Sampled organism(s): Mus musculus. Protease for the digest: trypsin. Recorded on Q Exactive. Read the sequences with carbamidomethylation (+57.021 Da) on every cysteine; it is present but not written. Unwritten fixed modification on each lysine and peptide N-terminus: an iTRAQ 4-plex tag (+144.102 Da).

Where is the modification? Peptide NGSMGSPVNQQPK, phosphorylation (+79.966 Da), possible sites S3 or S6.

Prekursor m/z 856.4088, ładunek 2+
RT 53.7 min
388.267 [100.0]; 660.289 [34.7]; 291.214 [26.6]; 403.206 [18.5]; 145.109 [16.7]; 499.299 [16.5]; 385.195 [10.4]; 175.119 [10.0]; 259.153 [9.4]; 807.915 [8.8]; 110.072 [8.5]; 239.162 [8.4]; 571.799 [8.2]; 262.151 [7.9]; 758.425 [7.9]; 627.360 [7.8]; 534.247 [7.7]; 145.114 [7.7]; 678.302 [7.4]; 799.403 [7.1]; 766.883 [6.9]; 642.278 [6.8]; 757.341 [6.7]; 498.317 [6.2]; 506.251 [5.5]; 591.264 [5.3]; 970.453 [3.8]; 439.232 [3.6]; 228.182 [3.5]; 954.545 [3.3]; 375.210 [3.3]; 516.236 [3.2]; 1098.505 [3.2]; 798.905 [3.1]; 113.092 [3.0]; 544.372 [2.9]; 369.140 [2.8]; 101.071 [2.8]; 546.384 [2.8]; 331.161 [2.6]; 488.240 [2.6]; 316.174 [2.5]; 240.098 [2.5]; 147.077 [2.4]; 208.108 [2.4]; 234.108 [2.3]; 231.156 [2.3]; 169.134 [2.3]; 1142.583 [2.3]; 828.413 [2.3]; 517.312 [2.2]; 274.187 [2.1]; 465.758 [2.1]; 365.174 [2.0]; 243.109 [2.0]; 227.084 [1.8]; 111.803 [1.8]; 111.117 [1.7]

Ion(s) b3 at 403.206, b4 at 534.247 and b5 at 591.264: match for S6, no match for S3. The site turns out to be S6: NGSMGS[+79.9663]PVNQQPK.

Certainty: 99%
What each peak is: immonium Q at 101.071 | whole tag at 145.109 | a1 at 231.156 | int NQ at 243.109 | b1 at 259.153 | y1-NH3 at 274.187 | y1 at 291.214 | b2 at 316.174 | a3 at 375.210 | b3-H2O at 385.195 | y2 at 388.267 | b3 at 403.206 | int PVNQ at 439.232 | y3-H2O at 498.317 | y3-NH3 at 499.299 | a4 at 506.251 | b4-H2O at 516.236 | b4 at 534.247 | b5 at 591.264 | y4-NH3 at 627.360 | b6-H3PO4 at 660.289 | b7-H3PO4 at 757.341 | y5 at 758.425 | y7 at 954.545 | b9-H3PO4 at 970.453 | b10-H3PO4 at 1098.505